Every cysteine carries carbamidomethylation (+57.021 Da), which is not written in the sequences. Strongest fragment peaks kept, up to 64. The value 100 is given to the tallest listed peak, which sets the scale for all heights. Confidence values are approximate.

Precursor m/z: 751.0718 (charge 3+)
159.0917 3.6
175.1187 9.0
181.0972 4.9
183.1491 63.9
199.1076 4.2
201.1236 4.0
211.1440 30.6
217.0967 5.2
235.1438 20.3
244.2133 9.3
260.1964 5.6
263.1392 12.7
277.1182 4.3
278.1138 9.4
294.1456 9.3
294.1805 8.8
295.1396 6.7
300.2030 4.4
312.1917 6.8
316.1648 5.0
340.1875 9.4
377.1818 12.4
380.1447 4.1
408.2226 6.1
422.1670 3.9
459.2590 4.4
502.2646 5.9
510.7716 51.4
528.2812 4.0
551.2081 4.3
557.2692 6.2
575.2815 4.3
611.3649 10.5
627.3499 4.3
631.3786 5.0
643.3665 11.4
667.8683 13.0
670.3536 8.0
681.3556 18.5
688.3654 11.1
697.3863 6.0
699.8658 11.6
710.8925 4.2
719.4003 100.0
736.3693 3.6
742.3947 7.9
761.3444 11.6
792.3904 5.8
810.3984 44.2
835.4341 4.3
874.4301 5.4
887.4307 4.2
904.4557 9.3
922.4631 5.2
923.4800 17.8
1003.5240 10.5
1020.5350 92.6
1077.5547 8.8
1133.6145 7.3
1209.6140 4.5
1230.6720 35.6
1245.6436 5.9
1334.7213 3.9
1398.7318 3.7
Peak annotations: 1020.5350 is y(9), 183.1491 is int. PL-CO, 510.7716 is y(9)++, 810.3984 is y(7), 1230.6720 is y(11), 211.1440 is int. PL, 235.1438 is a(2), 681.3556 is y(6), 923.4800 is y(8), 263.1392 is b(2), 377.1818 is b(3), 688.3654 is b(6), 1003.5240 is b(9)-H2O, 340.1875 is int. PIE, 278.1138 is int. YN, 904.4557 is b(8)-H2O, 294.1805 is int. PTI-H2O, 670.3536 is b(6)-H2O, 1133.6145 is y(10), 312.1917 is int. PTI, 557.2692 is b(5)-H2O, 792.3904 is y(7)-H2O, 260.1964 is y(2), 922.4631 is b(8), 181.0972 is int. PT-H2O, 459.2590 is int. PTIF, 575.2815 is b(5), 835.4341 is b(7), 199.1076 is int. PT, 422.1670 is int. GSNY
Rank 1: VYNPTIFSVPLPIEGSNYIK (almost certain, 99%)
Modifications: none
Chemical formula: C107H163N23O30
Monoisotopic mass: 2250.1936 Da
Backbone bonds with an ion: 13 of 19
From protein: Rap-GAP domain-containing protein (EHI_138990, B1N3Q0)
Location: 471-490
Neutral mass: 2250.194 Da
Stretches of unproven order: V1-Y2, P4-T5, G15-Y18, I19-K20

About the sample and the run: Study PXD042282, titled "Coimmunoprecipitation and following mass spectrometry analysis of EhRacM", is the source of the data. Taxonomy: Entamoeba histolytica HM-1:IMSS. The proteins had been digested by trypsin. The instrument used was Orbitrap Fusion Lumos.